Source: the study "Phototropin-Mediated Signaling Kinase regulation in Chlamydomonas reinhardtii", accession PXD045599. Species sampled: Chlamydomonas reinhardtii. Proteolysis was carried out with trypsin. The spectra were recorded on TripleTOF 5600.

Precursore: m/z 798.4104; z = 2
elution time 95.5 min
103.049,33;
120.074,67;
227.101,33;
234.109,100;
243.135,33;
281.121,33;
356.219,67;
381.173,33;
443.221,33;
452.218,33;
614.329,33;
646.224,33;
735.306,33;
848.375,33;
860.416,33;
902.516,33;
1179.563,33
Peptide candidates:
- LELAQFAELEAFSQ (90%)
Mods: none; Molecular formula: C73H110N16O24; Theoretical neutral mass: 1594.7879 Da; Backbone bonds with an ion: 5 of 13; Protein: ATP synthase subunit alpha, chloroplastic (atpA, P26526); Residues: 385-398; Neutral mass: 1594.806 Da; Peptide ends: one end was not made by the enzyme; Residues the ladder does not order: L1-E2, A4-E10, S13-Q14
Fragment ions:
103.049,33 ?;
120.074,67 ?;
227.101,33 ?;
234.109,100 y2;
243.135,33 b2;
281.121,33 ?;
356.219,67 b3;
381.173,33 y3;
443.221,33 ?;
452.218,33 y4;
614.329,33 ?;
646.224,33 ?;
735.306,33 ?;
848.375,33 ?;
860.416,33 ?;
902.516,33 ?;
1179.563,33 ?